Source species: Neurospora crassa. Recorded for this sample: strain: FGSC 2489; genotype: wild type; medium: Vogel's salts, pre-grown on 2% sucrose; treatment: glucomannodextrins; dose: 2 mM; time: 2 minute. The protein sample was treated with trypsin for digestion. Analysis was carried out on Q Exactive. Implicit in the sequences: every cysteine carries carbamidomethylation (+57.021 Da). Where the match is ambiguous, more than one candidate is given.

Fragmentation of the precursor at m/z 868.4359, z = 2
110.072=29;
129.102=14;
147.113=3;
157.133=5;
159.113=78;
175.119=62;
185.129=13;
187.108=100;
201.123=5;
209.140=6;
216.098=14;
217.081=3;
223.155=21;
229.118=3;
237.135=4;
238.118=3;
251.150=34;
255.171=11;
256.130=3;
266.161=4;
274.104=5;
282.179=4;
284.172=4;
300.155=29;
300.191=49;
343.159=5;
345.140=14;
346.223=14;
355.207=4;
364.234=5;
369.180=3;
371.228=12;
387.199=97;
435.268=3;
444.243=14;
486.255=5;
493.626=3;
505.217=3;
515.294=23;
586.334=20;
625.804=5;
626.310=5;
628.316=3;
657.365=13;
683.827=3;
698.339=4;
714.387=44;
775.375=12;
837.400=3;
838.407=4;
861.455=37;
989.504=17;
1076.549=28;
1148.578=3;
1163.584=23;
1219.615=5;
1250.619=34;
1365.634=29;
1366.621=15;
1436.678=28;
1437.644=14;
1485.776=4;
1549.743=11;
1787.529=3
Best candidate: SVLADSSSQFGAAKPDR
Chance of being right: 99%
Modified residues: none; Formula: C73H118N22O27; Calculated monoisotopic mass: 1734.8537 Da; Precursor mass error: +2.1 ppm; Bond coverage: 14 of 16; Observed mass: 1734.857 Da; Order taken from the database: S1-V2, P15-D16
Peak identities: 157.133: internal LA-CO | 159.113: a2 | 175.119: y1 | 185.129: internal LA | 187.108: b2 | 216.098: internal SQ | 274.104: internal ADS | 282.179: b3-H2O | 300.155: internal LAD | 300.191: b3 | 371.228: b4 | 387.199: y3 | 486.255: b5 | 515.294: y4 | 586.334: y5 | 625.804: y12++ | 626.310: y12++ isotope | 657.365: y6 | 714.387: y7 | 775.375: y15++ | 861.455: y8 | 989.504: y9 | 1076.549: y10 | 1163.584: y11 | 1250.619: y12 | 1365.634: y13 | 1436.678: y14 | 1549.743: y15